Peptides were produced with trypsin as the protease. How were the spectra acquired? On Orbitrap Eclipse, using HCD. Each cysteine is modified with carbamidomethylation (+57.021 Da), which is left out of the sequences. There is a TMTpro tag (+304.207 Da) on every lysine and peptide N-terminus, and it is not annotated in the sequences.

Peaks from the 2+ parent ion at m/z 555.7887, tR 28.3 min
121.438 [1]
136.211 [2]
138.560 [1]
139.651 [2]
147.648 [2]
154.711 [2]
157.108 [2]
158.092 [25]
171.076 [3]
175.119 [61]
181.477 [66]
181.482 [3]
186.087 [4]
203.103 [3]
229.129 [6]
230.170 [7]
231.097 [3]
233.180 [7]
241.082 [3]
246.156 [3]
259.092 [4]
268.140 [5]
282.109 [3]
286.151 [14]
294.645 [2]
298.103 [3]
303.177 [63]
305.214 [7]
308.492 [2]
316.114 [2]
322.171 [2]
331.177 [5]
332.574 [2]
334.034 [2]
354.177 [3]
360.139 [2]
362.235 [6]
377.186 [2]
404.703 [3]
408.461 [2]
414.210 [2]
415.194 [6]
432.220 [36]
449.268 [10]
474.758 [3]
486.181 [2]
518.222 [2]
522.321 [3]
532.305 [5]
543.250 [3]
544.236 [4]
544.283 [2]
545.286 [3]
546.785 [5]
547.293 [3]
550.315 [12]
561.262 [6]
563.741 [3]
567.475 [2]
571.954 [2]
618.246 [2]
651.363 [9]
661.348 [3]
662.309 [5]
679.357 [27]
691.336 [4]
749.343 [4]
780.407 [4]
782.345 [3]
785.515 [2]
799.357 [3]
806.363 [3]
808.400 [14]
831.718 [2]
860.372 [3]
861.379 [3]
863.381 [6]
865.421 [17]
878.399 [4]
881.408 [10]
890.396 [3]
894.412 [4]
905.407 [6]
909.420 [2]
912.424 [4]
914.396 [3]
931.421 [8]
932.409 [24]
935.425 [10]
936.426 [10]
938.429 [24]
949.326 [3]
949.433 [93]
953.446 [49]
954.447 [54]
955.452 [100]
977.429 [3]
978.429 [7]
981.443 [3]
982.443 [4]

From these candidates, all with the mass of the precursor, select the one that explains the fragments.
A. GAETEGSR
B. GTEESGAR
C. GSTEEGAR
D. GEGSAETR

Answer: C (GSTEEGAR). b and y ions with a match: 3 for A, 7 for B, 13 for C and 3 for D.

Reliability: firm, 99%
Annotated peaks: 157.108: y1-H2O | 158.092: y1-NH3 | 175.119: y1 | 229.129: y2-NH3 | 246.156: y2 | 286.151: y3-NH3 | 298.103: internal EEG-H2O | 303.177: y3 | 305.214: tag ion | 316.114: internal EEG | 360.139: internal TEE | 362.235: b1 | 414.210: y4-H2O | 415.194: y4-NH3 | 432.220: y4 | 449.268: b2 | 522.321: a3 | 532.305: b3-H2O | 543.250: y5-H2O | 544.236: y5-NH3 | 546.785: parent-H2O++ | 550.315: b3 | 561.262: y5 | 651.363: a4 | 661.348: b4-H2O | 662.309: y6 | 679.357: b4 | 749.343: y7 | 780.407: a5 | 808.400: b5 | 865.421: b6